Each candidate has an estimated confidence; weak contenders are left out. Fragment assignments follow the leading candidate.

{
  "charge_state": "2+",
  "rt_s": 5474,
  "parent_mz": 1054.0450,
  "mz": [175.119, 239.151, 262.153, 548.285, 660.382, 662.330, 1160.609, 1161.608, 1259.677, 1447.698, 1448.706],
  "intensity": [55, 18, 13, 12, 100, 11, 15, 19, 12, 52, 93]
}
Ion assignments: 175.12: y1+; 262.15: y2+; 660.38: y5+; 1160.61: y11+; 1259.68: y12+; 548.29: b4+; 662.33: b5+; 1447.70: b13+; 239.15: b2-NH3+; 1161.61: y11+ iso1
Leading candidate: VRYENWVGGLTGDWLVSR (probable, 90%)
PTMs: none
Elemental formula: C96H143N27O27
Calculated mass: 2106.0647 Da
Precursor mass error: +5.1 ppm
Bond coverage: 7 of 17
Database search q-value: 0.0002
Observed mass: 2106.075 Da
Residues the ladder does not order: V1-E4, G8-D13, W14-V16

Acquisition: Species: Microbacterium sp. Sample conditions: strain: HG3. Proteolysis was carried out with trypsin. The instrument used was Q Exactive HF.